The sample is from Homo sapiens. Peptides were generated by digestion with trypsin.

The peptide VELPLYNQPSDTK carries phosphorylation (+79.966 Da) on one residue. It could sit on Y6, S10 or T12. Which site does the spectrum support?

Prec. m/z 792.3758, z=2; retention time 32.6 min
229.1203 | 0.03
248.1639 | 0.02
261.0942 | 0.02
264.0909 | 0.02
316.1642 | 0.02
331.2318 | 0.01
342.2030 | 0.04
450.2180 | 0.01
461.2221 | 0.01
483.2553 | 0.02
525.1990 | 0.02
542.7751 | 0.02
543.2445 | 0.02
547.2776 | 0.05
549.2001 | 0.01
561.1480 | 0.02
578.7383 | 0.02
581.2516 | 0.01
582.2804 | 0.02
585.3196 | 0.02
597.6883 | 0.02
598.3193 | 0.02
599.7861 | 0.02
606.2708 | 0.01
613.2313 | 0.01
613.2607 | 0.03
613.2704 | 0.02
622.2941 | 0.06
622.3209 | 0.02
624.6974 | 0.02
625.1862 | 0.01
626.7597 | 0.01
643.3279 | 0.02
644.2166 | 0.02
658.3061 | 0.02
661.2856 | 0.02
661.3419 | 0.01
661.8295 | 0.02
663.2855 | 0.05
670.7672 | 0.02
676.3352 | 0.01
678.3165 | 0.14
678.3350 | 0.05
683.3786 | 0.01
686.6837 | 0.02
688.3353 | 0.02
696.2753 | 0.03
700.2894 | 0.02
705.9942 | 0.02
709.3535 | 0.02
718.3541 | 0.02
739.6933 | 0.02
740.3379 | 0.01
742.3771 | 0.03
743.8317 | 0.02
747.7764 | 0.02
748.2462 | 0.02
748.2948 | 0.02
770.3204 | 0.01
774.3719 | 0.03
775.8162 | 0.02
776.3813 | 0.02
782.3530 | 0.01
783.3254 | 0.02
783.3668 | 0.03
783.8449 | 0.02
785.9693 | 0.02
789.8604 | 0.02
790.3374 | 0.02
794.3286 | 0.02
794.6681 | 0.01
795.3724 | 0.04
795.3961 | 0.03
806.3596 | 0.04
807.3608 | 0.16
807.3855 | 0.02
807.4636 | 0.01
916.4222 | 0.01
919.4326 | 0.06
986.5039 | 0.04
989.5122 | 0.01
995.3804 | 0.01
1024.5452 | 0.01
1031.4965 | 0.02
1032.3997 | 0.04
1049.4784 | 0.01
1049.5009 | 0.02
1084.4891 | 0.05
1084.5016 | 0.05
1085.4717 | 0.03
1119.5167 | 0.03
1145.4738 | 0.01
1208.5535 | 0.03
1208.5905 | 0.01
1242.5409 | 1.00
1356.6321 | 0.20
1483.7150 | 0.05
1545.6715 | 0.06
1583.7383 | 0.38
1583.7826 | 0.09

Answer: Y6 (VELPLY[Phospho]NQPSDTK). The observation of y4+ at 450.2180, y5+ at 547.2776 and b6+ at 795.3724 is consistent with Y6 and inconsistent with S10. Ion evidence (y2+ at 248.1639, y5+ at 547.2776 and b6+ at 795.3724) fits Y6, not T12.

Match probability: 0.99
Annotation: 1242.5409 [y10+], 1583.7383 [precursor+], 678.3165 [y11++], 547.2776 [y5+], 1032.3997 [y8+], 795.3724 [b6+], 342.2030 [b3+], 783.3668 [precursor-H2O++], 229.1203 [b2+], 696.2753 [int PLY[Phospho]NQ], 613.2607 [y10-NH3++], 783.8449 [precursor-NH3++], 248.1639 [y2+], 658.3061 [y6-NH3+], 450.2180 [y4+], 1145.4738 [y9+]